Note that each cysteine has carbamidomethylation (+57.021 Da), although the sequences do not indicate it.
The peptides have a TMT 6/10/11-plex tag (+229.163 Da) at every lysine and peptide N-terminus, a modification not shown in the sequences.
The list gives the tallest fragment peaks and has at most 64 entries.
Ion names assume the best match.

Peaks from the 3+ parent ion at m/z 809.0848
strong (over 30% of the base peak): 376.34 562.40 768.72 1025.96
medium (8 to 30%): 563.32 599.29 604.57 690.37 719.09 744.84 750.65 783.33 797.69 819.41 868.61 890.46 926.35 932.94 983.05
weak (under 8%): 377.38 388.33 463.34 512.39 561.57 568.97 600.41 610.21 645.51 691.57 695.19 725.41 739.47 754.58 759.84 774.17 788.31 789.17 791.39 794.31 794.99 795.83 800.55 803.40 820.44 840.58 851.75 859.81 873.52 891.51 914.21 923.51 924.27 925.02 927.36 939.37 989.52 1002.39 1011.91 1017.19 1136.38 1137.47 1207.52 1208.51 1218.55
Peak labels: 376.34 = y1, 377.38 = y1 M+1, 388.33 = b2, 562.40 = y2, 563.32 = y2 M+1, 599.29 = b4, 600.41 = b4 M+1, 604.57 = b10++, 690.37 = y3, 719.09 = b12++, 750.65 = y11++, 768.72 = b13++, 783.33 = a6, 794.31 = b6-NH3, 819.41 = y4, 868.61 = b15++, 890.46 = y5, 891.51 = y5 M+1, 926.35 = b7, 927.36 = b7 M+1, 932.94 = b16++, 989.52 = y6, 1025.96 = b17++, 1207.52 = b10, 1218.55 = y8
Sequence: SAPNPDDPLANDVAEQWK
ID confidence: 99%
Molecular formula: C101[13C]8H167N25[15N]2O35 | Monoisotopic mass: 2424.2327 Da | Precursor mass error: -0.1 ppm | Matched intensity: 70% | Backbone bonds with an ion: 10 of 17 | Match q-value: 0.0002 | Protein's organism: Mus musculus | Cleavage: one end was not made by the enzyme | Residues the ladder does not order: S1-A2, P3-N4, P5-D7, P8-A10, N11-D12

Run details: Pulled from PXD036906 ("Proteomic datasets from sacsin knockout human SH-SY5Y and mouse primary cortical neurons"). Sampled organism(s): Mus musculus. Proteins were subjected to digestion with trypsin. Tandem mass spectra were obtained by CID. Fragments were measured at unit resolution, so match them within 0.5 m/z.